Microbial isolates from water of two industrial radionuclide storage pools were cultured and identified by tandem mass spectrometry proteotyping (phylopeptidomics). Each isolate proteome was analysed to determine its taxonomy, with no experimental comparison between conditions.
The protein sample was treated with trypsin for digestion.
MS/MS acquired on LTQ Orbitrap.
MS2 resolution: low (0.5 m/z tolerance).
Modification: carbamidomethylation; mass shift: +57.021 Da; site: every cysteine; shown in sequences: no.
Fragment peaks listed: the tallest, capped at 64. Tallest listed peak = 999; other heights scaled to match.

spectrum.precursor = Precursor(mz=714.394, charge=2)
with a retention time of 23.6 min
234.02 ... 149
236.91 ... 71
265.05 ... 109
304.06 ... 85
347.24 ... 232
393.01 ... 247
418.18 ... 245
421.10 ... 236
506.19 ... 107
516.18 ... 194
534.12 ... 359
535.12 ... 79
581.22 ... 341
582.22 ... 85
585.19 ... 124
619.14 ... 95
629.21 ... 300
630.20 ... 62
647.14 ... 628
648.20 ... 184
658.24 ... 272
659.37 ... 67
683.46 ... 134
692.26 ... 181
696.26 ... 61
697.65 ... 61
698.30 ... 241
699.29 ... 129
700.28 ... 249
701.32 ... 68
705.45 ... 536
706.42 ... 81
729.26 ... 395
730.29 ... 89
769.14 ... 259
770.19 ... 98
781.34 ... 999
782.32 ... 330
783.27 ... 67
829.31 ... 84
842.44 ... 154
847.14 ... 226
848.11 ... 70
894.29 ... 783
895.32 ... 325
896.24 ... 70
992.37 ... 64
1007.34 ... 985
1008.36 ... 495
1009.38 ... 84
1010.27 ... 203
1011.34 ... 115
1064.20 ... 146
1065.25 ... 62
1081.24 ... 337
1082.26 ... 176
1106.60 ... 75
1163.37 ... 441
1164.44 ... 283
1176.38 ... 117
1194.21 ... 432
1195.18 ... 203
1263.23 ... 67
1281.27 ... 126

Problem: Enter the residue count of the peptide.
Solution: A total of 13 residues.

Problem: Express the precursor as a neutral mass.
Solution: The value is 1426.773 Da, the product of (m/z − 1.00728) and 2.

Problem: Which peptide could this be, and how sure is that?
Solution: YTGVLLAEYALSK
How sure: very high
Not ruled out: none

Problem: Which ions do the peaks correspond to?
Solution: y2 (234.02) | a2 (236.91) | b2 (265.05) | b3-H2O (304.06) | y3 (347.24) | a4 (393.01) | y4 (418.18) | b4 (421.10) | a5 (506.19) | b5-H2O (516.18) | b5 (534.12) | b5 isotope (535.12) | y5 (581.22) | y5 isotope (582.22) | b6-H2O (629.21) | b6-H2O isotope (630.20) | b6 (647.14) | b6 isotope (648.20) | y6-H2O (692.26) | b7-H2O (700.28) | b7-H2O isotope (701.32) | p-H2O²⁺ (705.45) | y7 (781.34) | y7 isotope (782.32) | b8-H2O (829.31) | b8 (847.14) | b8 isotope (848.11) | y8 (894.29) | y8 isotope (895.32) | b9-H2O (992.37) | y9 (1007.34) | y9 isotope (1008.36) | b9 (1010.27) | b9 isotope (1011.34) | b10 (1081.24) | b10 isotope (1082.26) | y10 (1106.60) | y11 (1163.37) | y11 isotope (1164.44) | b11-H2O (1176.38) | b11 (1194.21) | b11 isotope (1195.18)

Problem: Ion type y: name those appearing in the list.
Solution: y2, y3, y4, y5, y7, y8, y9, y10 and y11.

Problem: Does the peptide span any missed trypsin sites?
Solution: None were missed.